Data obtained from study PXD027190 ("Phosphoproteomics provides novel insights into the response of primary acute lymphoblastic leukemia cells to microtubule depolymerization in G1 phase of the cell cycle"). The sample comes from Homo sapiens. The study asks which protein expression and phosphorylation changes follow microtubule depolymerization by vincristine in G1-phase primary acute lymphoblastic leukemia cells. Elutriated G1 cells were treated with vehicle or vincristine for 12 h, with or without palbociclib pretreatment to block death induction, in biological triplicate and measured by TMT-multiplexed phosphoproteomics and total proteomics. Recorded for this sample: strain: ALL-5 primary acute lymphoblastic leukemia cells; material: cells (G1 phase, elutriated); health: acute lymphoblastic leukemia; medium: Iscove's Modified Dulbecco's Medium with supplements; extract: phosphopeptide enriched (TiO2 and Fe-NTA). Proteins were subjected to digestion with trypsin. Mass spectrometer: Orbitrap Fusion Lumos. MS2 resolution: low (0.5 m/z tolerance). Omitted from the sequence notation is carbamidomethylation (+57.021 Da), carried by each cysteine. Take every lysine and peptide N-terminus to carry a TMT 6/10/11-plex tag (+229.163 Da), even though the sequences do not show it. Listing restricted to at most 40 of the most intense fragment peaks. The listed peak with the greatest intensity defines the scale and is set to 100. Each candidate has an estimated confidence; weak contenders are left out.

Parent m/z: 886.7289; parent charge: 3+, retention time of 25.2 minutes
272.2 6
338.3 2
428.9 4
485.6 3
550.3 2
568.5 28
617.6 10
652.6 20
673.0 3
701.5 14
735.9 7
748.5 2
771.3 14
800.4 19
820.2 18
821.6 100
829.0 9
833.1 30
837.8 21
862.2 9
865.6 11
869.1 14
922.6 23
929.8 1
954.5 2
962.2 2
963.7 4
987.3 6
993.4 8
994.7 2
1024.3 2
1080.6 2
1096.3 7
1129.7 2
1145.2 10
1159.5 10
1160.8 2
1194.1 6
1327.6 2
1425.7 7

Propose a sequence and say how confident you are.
{"M[Oxidation]ETEADAPS[Phospho]PAPS[Phospho]LGERLEPR": "near certain"}

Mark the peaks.
- 272.2: y2
- 428.9: y7++
- 485.6: y8++
- 568.5: y10-H3PO4++
- 617.6: y10++
- 652.6: y12-H3PO4++ or y11++
- 701.5: y12++
- 735.9: y13-H3PO4++
- 820.2: y15-H3PO4++
- 869.1: y15++
- 922.6: b6
- 993.4: b7
- 1024.3: b17-H3PO4++
- 1080.6: b18-H3PO4++
- 1145.2: b19-H3PO4++
- 1159.5: b9-H3PO4
- 1327.6: b11-H3PO4
- 1425.7: b11